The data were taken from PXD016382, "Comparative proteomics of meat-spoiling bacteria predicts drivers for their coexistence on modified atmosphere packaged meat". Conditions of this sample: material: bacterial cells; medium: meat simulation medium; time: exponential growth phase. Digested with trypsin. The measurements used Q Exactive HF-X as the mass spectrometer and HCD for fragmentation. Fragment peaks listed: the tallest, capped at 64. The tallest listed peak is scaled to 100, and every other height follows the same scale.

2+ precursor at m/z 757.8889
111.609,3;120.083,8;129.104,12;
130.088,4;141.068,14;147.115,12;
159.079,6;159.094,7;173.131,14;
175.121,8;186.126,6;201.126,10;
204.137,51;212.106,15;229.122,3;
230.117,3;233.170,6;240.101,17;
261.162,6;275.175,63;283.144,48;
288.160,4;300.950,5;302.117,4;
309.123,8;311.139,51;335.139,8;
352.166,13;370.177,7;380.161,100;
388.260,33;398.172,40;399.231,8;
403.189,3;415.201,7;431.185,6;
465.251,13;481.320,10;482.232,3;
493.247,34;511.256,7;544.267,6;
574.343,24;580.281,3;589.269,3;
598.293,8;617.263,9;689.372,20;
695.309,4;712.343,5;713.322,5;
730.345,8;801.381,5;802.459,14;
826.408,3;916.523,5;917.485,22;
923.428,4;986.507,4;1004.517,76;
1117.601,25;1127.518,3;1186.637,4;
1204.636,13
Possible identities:
  [-17.0265]-QGAASLSDLDWLAGK, 99%
Mods: cyclisation to pyroglutamate on the N-terminus; Chemical formula: C67H103N17O23; Mass error: +14.5 ppm; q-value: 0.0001; Order taken from the database: Q1-A3
Explained peaks:
| m/z | ion |
|---|---|
| 380.161 | b5-H2O |
| 1004.517 | y9 |
| 275.175 | y3 |
| 311.139 | b4 |
| 204.137 | y2 |
| 283.144 | a4 |
| 398.172 | b5 |
| 493.247 | b6-H2O |
| 388.260 | y4 |
| 1117.601 | y10 |
| 574.343 | y5 |
| 917.485 | y8 |
| 689.372 | y6 |
| 240.101 | b3 |
| 212.106 | a3 |
| 141.068 | a2 |
| 802.459 | y7 |
| 173.131 | SL-CO internal |
| 1204.636 | y11 |
| 129.104 | y1-H2O |
| 147.115 | y1 |
| 201.126 | SL internal |
| 598.293 | b7 |
| 415.201 | LDW internal |
| 370.177 | a5 |
| 511.256 | b6 |
| 159.094 | imm(W) |
| 159.079 | AS internal |
| 186.126 | y2-H2O |
| 431.185 | SDLD internal |
| 713.322 | b8 |
| 302.117 | DW internal |
| 130.088 | y1-NH3 |
| 923.428 | b10-H2O |
| 695.309 | b8-H2O |
| 288.160 | SLS internal |
| 986.507 | y9-H2O |
| 580.281 | b7-H2O |
| 403.189 | SLSD internal |
| 826.408 | b9 |
| 229.122 | DL internal |
| 230.117 | AAS internal |
| 1127.518 | b11 |